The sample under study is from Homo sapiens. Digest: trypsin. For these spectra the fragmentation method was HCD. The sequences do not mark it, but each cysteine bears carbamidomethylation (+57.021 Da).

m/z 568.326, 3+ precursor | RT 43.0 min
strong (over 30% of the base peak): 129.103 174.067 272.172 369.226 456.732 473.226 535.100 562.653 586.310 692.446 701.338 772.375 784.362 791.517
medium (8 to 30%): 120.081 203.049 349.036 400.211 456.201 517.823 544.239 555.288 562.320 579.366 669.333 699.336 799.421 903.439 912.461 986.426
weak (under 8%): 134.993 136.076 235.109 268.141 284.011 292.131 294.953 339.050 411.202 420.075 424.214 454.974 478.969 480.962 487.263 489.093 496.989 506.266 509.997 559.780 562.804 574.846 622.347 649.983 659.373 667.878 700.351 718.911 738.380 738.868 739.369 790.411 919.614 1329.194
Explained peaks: 272.17 -> y_2; 369.23 -> y_3; 555.29 -> y_5; 669.33 -> y_6; 784.36 -> y_7; 912.46 -> y_8; 456.73 -> y_8++; 506.27 -> y_9++; 562.80 -> y_10++; 268.14 -> b_2; 579.37 -> b_5; 692.45 -> b_6; 791.52 -> b_7; 919.61 -> b_8; 517.82 -> b_9++; 574.85 -> b_10++; 667.88 -> b_12++; 562.32 -> prec-H2O+++; 562.65 -> prec-NH3+++
Candidates:
  [Gln->pyro-Glu]-QRLVVLVKDNGEPPR (0.99)
Mods: cyclisation to pyroglutamate on the N-terminus
Monoisotopic mass: 1701.9526 Da
Bond coverage: 9 of 14
Observed mass: 1701.956 Da